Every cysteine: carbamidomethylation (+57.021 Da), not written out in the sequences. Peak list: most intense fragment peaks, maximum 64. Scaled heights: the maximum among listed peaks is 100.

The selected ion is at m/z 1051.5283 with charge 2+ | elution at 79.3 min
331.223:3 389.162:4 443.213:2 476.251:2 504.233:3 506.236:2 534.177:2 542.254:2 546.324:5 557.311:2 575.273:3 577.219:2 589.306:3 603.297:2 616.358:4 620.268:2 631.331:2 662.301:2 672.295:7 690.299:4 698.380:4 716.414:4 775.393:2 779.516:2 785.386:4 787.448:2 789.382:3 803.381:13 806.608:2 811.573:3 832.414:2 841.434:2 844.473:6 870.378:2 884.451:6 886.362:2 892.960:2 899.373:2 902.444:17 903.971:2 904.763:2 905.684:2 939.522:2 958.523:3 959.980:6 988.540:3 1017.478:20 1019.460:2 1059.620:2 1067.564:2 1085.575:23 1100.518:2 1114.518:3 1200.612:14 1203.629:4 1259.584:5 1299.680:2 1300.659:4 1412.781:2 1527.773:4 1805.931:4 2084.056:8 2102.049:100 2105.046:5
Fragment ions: {"p": 2102.05, "y13": 1085.58, "b10": 1017.48, "b9": 902.44, "y14": 1200.61, "b8": 803.38, "b7-H2O": 672.30, "b9-H2O": 884.45, "y10": 844.47, "y6": 546.32, "y16-NH3^2": 698.38, "y8": 716.41, "b7": 690.30, "b8-H2O": 785.39, "y17": 1527.77, "y3": 331.22, "b6": 575.27, "y12": 988.54, "b11": 1114.52, "y15": 1299.68, "y9": 787.45, "y20-H2O^2": 892.96, "y16": 1412.78, "y13-H2O": 1067.56, "a7": 662.30}
Suggested sequence: LADAGFDLVDPGSGAGLSGAIAK
Conf.: probable
Modifications: none
Elemental formula: C92H148N24O32
Cleavages seen: 11 of 22

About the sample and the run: Protein cleavage by trypsin. Acquisition instrument: timsTOF Pro.